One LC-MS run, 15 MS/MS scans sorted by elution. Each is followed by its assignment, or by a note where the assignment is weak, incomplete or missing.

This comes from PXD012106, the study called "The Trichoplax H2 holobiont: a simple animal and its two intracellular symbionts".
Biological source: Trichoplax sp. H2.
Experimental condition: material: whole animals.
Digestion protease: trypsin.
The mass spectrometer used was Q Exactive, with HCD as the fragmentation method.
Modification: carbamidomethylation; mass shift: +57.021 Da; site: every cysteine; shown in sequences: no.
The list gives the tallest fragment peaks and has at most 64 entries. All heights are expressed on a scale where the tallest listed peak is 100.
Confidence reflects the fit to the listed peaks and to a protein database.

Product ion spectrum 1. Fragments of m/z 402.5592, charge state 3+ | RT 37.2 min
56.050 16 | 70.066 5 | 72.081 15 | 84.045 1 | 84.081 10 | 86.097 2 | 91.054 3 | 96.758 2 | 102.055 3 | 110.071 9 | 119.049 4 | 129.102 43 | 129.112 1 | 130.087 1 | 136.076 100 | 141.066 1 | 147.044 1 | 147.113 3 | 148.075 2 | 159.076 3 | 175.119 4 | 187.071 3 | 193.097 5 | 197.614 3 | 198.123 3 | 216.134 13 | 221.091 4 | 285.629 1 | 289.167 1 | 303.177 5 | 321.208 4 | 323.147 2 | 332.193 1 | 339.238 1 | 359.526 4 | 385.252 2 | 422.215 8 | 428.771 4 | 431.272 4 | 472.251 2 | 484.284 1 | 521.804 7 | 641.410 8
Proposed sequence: YGESKPLKGAR (prob. 99%)
Molecular formula: C53H88N16O16 | From protein: Adenosylhomocysteinase (TRIADDRAFT_63278, B3RVD8) | Position in protein: 39-49
Peak assignments: y1 (175.12); y3 (303.18); y4 (431.27); y6 (641.41); y6++ (321.21); y7++ (385.25); y8++ (428.77); y10++ (521.80); b2 (221.09); y9-H2O++ (484.28); b6-NH3++ (323.15); b9-NH3++ (472.25); a2 (193.10); internal-GE-CO (159.08); internal-GE (187.07); internal-SK-H2O (198.12); internal-SK (216.13); internal-KPL (339.24); immonium P (70.07); immonium E-H2O (84.05); immonium K-NH3 (84.08); immonium L/I (86.10); immonium E (102.06); immonium R (129.11); immonium Y (136.08)

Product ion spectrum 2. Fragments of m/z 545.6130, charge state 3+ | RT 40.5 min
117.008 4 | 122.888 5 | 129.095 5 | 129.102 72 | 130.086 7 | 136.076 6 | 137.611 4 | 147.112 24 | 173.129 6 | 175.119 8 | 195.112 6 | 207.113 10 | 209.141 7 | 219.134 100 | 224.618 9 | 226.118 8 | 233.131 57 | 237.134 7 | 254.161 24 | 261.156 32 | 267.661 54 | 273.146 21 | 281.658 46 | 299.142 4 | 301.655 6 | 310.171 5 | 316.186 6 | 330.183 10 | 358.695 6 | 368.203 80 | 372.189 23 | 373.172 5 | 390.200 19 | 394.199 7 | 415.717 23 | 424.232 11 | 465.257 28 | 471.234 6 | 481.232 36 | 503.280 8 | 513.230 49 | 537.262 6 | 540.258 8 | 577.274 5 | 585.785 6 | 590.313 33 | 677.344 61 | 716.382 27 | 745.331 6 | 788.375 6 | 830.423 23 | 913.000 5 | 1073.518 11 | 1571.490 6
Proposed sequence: PRNPPPGNQSSIENK (prob. 99%)
Molecular formula: C68H111N23O24 | From protein: SWI/SNF-related matrix-associated actin-dependent regulator of chromatin subfamily A member 5 (TRIADDRAFT_60972, B3S9N7) | Position in protein: 2-16
Peak assignments: y1 (147.11); y2 (261.16); y3 (390.20); y4 (503.28); y5 (590.31); y6 (677.34); y10 (1073.52); y10++ (537.26); y11++ (585.79); b2 (254.16); b3 (368.20); b4 (465.26); b4++ (233.13); b5++ (281.66); b6++ (330.18); b7 (716.38); b7++ (358.70); b8 (830.42); b8++ (415.72); y1-H2O (129.10); y1-NH3 (130.09); y3-H2O (372.19); y3-NH3 (373.17); y7-NH3 (788.38); y7-H2O++ (394.20); y11-NH3++ (577.27); b2-NH3 (237.13); b4-NH3++ (224.62); b5-NH3++ (273.15); b9-NH3++ (471.23); internal-PP (195.11)

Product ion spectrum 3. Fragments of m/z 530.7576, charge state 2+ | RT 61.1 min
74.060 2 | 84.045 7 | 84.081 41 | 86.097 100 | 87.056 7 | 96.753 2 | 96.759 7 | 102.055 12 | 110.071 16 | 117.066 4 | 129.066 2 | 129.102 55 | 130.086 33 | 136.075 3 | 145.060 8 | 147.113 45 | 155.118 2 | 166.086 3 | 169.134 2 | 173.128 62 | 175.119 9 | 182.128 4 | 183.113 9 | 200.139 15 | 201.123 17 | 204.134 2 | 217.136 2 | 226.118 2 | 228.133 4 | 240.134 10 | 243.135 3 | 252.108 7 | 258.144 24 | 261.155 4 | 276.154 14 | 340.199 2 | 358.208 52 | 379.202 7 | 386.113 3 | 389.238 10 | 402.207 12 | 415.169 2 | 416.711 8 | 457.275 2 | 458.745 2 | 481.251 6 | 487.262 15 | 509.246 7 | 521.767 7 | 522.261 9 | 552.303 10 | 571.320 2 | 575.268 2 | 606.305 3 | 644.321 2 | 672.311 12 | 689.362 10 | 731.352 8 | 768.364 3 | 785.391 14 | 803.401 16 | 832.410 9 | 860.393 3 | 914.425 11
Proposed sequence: SLECNVPGGK (prob. 99%)
Molecular formula: C43H73N13O16S | From protein: Farnesyl pyrophosphate synthase (TRIADDRAFT_31406, B3S8W6) | Position in protein: 48-57
Peak assignments: y1 (147.11); y2 (204.13); y3 (261.16); y4 (358.21); y5 (457.28); y6 (571.32); y7 (731.35); y8 (860.39); b2 (201.12); y1-H2O (129.10); y1-NH3 (130.09); y4-H2O (340.20); b2-H2O (183.11); a2 (173.13); internal-LE (243.14); immonium E-H2O (84.05); immonium K-NH3 (84.08); immonium L/I (86.10); immonium N (87.06); immonium E (102.06)
Probable second peptide in the scan: SGLNHYLEK (2+, m/z 530.77): b2 (145.06); b3 (258.14); y2 (276.15); y3 (389.24); b5 (509.25); y4 (552.30); b6 (672.31); y5 (689.36); b7 (785.39); y6 (803.40)

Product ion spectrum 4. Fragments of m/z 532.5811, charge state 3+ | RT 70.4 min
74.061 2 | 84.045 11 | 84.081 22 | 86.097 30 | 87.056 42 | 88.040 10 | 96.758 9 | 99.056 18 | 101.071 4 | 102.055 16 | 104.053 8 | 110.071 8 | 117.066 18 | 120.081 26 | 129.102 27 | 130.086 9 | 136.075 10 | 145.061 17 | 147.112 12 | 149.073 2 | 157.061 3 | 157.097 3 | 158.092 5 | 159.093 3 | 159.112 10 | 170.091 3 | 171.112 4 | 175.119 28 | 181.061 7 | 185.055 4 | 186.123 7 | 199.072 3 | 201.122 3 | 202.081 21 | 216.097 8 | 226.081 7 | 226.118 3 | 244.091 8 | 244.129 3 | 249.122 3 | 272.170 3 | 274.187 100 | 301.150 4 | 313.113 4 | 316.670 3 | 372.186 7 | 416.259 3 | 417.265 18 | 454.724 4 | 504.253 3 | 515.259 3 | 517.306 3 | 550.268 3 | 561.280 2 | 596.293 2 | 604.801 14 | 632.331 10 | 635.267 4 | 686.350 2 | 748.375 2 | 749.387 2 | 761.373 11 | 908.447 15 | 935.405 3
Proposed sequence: GSNESNVFEDKDVR (prob. 99%)
Molecular formula: C65H102N20O27 | From protein: peptidylprolyl isomerase (TRIADDRAFT_51478, B3RJB5) | Position in protein: 169-182
Peak assignments: y1 (175.12); y2 (274.19); y4 (517.31); y5 (632.33); y5++ (316.67); y6 (761.37); y7 (908.45); y7++ (454.72); y8++ (504.25); y9++ (561.28); y10++ (604.80); b2 (145.06); y1-NH3 (158.09); y3-NH3 (372.19); y10-NH3++ (596.29); a2 (117.07); internal-SN (202.08); internal-NE-CO (216.10); internal-NE-H2O (226.08); internal-NE (244.09); internal-DK (244.13); internal-SNV (301.15); immonium E-H2O (84.05); immonium K-NH3 (84.08); immonium N (87.06); immonium D (88.04); immonium E (102.06); immonium F (120.08)

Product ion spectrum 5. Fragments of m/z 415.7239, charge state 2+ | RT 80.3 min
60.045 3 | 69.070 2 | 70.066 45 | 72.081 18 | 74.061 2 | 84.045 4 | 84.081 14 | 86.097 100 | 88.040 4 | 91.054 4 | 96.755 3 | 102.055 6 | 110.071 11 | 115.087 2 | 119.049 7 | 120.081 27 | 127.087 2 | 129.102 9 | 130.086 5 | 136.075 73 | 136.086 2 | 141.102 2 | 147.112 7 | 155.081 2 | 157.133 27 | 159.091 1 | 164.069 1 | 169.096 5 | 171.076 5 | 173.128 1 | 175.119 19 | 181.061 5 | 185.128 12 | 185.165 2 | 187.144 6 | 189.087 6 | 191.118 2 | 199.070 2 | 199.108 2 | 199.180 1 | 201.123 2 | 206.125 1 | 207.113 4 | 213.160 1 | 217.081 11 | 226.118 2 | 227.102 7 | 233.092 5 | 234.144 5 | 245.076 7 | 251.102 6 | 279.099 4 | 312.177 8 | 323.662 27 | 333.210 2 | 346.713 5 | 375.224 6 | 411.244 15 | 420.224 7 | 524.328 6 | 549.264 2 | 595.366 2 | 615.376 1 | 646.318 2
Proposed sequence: LAPEWSK (prob. 98%)
Molecular formula: C39H59N9O11 | From protein: protein disulfide-isomerase (TRIADDRAFT_50999, B3SA60) | Position in protein: 52-58
Peak assignments: y1 (147.11); y2 (234.14); y3 (420.22); y4 (549.26); y5 (646.32); y5++ (323.66); b2 (185.13); y1-H2O (129.10); y1-NH3 (130.09); a2 (157.13); internal-AP-CO (141.10); internal-AP (169.10); internal-PE-CO (199.11); internal-PE (227.10); immonium S (60.05); immonium P (70.07); immonium E-H2O (84.05); immonium K-NH3 (84.08); immonium L/I (86.10); immonium E (102.06); immonium W (159.09)

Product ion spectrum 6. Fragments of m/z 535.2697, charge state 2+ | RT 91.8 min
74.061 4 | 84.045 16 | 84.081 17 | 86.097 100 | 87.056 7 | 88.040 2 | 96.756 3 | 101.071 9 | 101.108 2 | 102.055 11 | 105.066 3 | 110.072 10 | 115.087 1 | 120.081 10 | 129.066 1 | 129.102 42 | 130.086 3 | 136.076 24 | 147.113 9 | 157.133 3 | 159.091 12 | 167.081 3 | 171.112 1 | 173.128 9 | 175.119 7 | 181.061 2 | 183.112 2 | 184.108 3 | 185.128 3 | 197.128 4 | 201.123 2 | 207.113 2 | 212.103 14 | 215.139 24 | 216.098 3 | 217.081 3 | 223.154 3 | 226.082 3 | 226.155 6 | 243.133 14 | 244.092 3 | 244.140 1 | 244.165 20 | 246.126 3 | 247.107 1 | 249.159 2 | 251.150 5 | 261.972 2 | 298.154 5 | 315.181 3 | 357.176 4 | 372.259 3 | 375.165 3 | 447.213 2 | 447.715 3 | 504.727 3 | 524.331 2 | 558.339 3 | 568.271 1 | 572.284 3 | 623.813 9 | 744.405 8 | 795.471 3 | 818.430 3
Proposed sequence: TDAPIPCPAK (prob. 80%)
Peak assignments: y1 (147.11); y5 (572.28); b2 (217.08); y1-H2O (129.10); y1-NH3 (130.09); y2-NH3 (201.12); a1 (74.06); immonium K-NH3 (84.08); immonium L/I (86.10); immonium D (88.04); immonium K (101.11)
Probable second peptide in the scan: IENPNYQGEWKPK (3+, m/z 534.94): b2 (243.13); y2 (244.17); b3 (357.18); y3 (372.26); y4 (558.34); b5 (568.27); y6 (744.41)

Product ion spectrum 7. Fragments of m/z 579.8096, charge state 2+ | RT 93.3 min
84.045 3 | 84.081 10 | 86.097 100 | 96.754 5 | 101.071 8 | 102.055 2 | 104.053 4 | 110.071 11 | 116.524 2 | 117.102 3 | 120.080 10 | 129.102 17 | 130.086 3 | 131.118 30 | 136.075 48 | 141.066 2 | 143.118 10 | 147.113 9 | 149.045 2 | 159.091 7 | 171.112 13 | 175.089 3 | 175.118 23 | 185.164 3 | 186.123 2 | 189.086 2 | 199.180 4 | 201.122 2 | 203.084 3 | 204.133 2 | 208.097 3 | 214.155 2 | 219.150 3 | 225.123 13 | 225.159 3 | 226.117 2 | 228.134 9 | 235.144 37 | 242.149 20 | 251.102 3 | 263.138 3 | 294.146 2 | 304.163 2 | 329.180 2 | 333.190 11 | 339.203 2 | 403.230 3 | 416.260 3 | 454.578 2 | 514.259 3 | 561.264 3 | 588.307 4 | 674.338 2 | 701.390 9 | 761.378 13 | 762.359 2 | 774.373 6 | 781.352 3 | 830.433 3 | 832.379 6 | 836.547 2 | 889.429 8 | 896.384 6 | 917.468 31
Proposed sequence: LQSELNAVER (prob. 99%)
Molecular formula: C48H83N15O18
Peak assignments: y1 (175.12); y2 (304.16); y3 (403.23); y5 (588.31); y6 (701.39); y7 (830.43); y8 (917.47); b2 (242.15); b3 (329.18); y9-H2O++ (514.26); b2-NH3 (225.12); a2 (214.16); immonium E-H2O (84.05); immonium L/I (86.10); immonium Q (101.07); immonium E (102.06)

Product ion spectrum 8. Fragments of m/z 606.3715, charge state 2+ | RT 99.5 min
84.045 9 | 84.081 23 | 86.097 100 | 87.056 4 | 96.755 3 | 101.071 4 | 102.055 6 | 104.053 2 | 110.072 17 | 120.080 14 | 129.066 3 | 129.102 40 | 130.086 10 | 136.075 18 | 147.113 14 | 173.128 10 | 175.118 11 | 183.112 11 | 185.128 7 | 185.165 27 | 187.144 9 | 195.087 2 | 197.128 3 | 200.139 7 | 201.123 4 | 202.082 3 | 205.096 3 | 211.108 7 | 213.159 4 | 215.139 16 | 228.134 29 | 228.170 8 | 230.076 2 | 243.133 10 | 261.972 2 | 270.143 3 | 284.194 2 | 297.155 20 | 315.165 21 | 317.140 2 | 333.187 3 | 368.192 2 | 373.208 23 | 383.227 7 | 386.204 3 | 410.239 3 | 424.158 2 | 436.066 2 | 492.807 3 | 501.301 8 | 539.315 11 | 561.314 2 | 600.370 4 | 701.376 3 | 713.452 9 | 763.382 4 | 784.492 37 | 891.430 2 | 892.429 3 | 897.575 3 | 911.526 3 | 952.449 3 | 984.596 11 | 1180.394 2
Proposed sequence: LNSIALVKPEK (prob. 99%)
Molecular formula: C55H98N14O16 | From protein: Programmed cell death protein 5 (TRIADDRAFT_55528, B3RV51) | Position in protein: 89-99
Peak assignments: y1 (147.11); y3 (373.21); y4 (501.30); y5 (600.37); y6 (713.45); y7 (784.49); y8 (897.58); y9++ (492.81); b2 (228.13); b3 (315.17); y1-H2O (129.10); y1-NH3 (130.09); b2-NH3 (211.11); b3-H2O (297.16); b4-H2O (410.24); a2 (200.14); internal-SI-CO (173.13); internal-SI-H2O (183.11); internal-IA (185.13); internal-LV-CO (185.17); internal-SI (201.12); internal-NS (202.08); internal-LV (213.16); internal-VK (228.17); internal-ALV (284.19); internal-NSIA (386.20); immonium E-H2O (84.05); immonium K-NH3 (84.08); immonium L/I (86.10); immonium N (87.06); immonium E (102.06)

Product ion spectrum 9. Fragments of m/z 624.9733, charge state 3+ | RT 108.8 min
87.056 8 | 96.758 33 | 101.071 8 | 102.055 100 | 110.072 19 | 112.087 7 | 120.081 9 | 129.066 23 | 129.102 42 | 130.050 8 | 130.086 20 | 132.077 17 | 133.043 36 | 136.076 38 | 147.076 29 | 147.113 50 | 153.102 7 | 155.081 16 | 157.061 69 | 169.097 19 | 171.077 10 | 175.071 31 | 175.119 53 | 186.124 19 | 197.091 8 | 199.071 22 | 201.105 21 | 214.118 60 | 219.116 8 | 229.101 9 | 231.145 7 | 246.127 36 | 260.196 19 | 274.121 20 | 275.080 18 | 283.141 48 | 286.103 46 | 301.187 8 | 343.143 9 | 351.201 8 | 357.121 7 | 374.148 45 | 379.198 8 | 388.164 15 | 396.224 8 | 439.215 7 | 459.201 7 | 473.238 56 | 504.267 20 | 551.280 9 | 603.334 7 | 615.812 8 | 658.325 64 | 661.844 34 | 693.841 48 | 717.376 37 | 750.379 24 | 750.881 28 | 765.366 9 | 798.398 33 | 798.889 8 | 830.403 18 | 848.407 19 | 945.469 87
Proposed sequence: VNCIAPGPIADTEGM[+15.9949]RR (prob. 90%)
Molecular formula: C76H129N25O26S2 | From protein: Peroxisomal 2,4-dienoyl-CoA reductase [(3E)-enoyl-CoA-producing] (TRIADDRAFT_31628, B3S9I0) | Position in protein: 198-214
Peak assignments: y1 (175.12); y6 (765.37); y12++ (658.33); y13++ (693.84); y14++ (750.38); y15++ (830.40); b2 (214.12); b3 (374.15); y13-CH4SO++ (661.84); y15-CH4SO++ (798.40); b2-NH3 (197.09); b3-NH3 (357.12); a2 (186.12); internal-NCI (388.16); internal-NCIA (459.20); internal-PGPIAD (551.28); immonium N (87.06); immonium E (102.06); immonium R-NH3 (112.09); immonium C(cam) (133.04); y14++ M+1 (750.88)

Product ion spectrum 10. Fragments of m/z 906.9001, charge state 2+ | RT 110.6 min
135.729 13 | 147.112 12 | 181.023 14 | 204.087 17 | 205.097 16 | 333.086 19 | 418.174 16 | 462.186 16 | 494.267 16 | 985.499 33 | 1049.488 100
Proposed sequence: GFMGNEQPSQDQTM[+15.9949]VK (prob. 90%)
Molecular formula: C74H117N21O28S2 | From protein: Band 7 domain-containing protein (TRIADDRAFT_63487, B3RKW0) | Position in protein: 282-297
Peak assignments: y1 (147.11); y4 (494.27); y9 (1049.49); b2 (205.10); y9-CH4SO (985.50)

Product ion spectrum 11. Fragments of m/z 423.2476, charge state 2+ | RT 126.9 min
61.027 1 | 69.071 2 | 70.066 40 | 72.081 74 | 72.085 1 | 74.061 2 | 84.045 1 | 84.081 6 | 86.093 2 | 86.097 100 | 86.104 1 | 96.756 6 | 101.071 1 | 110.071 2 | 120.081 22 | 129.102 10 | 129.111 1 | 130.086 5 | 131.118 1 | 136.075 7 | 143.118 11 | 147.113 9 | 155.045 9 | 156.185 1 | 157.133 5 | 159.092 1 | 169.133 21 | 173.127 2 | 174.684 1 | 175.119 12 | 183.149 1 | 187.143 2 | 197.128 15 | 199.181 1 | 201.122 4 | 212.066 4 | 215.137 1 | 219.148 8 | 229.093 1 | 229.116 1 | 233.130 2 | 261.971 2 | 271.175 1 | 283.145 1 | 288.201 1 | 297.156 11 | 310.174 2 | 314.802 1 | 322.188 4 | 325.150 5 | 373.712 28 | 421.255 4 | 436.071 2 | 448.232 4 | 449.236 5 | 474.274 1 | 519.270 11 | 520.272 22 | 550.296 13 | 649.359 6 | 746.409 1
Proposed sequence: VPVEVFR (prob. 99%)
Molecular formula: C40H64N10O10 | From protein: Uncharacterized protein (TRIADDRAFT_52896, B3RMR5) | Position in protein: 105-111
Peak assignments: y1 (175.12); y2 (322.19); y3 (421.26); y4 (550.30); y5 (649.36); y6++ (373.71); b2 (197.13); a2 (169.13); internal-VE-CO (201.12); internal-VE (229.12); immonium P (70.07); immonium V (72.08); immonium E-H2O (84.05); immonium F (120.08)

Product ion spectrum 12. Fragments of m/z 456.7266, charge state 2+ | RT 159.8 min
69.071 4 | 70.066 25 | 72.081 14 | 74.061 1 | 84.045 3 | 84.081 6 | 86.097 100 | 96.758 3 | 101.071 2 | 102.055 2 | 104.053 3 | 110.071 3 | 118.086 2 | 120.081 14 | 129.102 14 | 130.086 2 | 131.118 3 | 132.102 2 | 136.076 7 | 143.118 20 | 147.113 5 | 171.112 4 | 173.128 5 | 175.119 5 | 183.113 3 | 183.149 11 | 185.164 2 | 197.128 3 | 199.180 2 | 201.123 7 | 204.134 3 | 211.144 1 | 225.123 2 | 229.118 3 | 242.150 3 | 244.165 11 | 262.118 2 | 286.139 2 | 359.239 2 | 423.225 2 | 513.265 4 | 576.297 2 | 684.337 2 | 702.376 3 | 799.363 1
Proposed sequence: IDFNFEK (prob. 90%)
Molecular formula: C43H61N9O13 | From protein: AP-1 complex subunit gamma (TRIADDRAFT_50819, B3S7H4) | Position in protein: 670-676
Peak assignments: y1 (147.11); y3 (423.23); y5 (684.34); y6 (799.36); b2 (229.12); y1-H2O (129.10); y1-NH3 (130.09); a2 (201.12); internal-FN (262.12); immonium E-H2O (84.05); immonium K-NH3 (84.08); immonium L/I (86.10); immonium E (102.06); immonium F (120.08)

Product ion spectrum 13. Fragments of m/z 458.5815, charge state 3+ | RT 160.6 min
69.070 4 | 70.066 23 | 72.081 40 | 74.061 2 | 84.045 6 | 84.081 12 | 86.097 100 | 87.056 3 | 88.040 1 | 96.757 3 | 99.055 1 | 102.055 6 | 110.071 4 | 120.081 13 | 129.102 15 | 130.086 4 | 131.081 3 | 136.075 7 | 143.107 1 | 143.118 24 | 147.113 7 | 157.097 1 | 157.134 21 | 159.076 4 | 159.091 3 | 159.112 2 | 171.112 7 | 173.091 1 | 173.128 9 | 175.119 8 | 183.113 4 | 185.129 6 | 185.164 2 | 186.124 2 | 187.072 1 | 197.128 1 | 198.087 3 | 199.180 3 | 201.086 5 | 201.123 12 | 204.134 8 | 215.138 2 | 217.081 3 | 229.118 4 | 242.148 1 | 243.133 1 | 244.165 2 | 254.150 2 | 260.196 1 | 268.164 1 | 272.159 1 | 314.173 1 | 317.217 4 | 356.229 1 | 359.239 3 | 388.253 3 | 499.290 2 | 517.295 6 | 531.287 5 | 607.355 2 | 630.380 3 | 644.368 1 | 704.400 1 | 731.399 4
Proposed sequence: AVGSAEASAIEAIGK (prob. 99%)
Molecular formula: C58H100N16O22 | From protein: Band 7 domain-containing protein (TRIADDRAFT_28679, B3S497) | Position in protein: 320-334
Peak assignments: y1 (147.11); y1++ (74.06); y2 (204.13); y3 (317.22); y3++ (159.11); y4 (388.25); y5 (517.30); y6 (630.38); b2 (171.11); y1-H2O (129.10); y1-NH3 (130.09); y2-H2O (186.12); y5-H2O (499.29); a2 (143.12); internal-SA-CO (131.08); internal-VG (157.10); internal-AI-CO (157.13); internal-SA (159.08); internal-AE-CO (173.09); internal-AI (185.13); internal-AE (201.09); internal-IE-CO (215.14); internal-AIG (242.15); internal-IE (243.13); internal-SAI-H2O (254.15); internal-SAI (272.16); internal-AIE (314.17); immonium V (72.08); immonium E-H2O (84.05); immonium K-NH3 (84.08); immonium L/I (86.10); immonium E (102.06)

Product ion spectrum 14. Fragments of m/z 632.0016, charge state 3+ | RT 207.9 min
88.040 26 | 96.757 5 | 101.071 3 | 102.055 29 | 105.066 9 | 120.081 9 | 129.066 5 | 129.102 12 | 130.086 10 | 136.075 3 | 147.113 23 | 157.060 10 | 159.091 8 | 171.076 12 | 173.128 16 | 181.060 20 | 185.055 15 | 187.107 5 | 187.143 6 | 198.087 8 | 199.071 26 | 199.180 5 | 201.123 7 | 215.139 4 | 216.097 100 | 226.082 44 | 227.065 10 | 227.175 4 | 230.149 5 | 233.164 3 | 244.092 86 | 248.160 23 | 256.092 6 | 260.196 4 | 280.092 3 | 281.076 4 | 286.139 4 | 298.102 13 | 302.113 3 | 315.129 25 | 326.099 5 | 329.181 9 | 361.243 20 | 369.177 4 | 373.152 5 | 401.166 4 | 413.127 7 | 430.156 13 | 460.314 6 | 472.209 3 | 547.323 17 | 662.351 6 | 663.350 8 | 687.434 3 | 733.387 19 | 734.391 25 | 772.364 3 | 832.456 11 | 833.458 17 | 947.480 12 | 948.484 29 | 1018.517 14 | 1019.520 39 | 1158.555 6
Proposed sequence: SQIFSTVSDNQQVVTIK (prob. 90%)
Molecular formula: C82H136N22O29 | From protein: Endoplasmic reticulum chaperone BIP (TRIADDRAFT_63625, B3RNC0) | Position in protein: 449-465
Peak assignments: y1 (147.11); y2 (260.20); y3 (361.24); y4 (460.31); y6 (687.43); b2 (216.10); b3 (329.18); y1-H2O (129.10); y1-NH3 (130.09); b2-H2O (198.09); b2-NH3 (199.07); immonium D (88.04); immonium Q (101.07); immonium F (120.08)

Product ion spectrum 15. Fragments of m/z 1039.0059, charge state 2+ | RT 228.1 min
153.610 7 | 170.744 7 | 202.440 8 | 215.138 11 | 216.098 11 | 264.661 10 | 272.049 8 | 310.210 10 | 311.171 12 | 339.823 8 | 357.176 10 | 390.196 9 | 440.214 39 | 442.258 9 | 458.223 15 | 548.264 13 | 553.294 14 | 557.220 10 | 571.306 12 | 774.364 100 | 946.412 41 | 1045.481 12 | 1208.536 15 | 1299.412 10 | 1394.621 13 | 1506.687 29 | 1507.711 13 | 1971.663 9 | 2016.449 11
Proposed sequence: LENTILGQYVGDPEGTGDAK (prob. 90%)
Molecular formula: C89H141N23O34 | From protein: Glucose-6-phosphate 1-dehydrogenase (TRIADDRAFT_24087, B3RUQ3) | Position in protein: 262-281
Peak assignments: y4 (390.20); y6 (548.26); y8 (774.36); y10 (946.41); y11 (1045.48); y12 (1208.54); y15 (1506.69); b3 (357.18); b4 (458.22); b5 (571.31); b4-H2O (440.21); b5-H2O (553.29); a2 (215.14); internal-NT (216.10); internal-PEGTGD (557.22)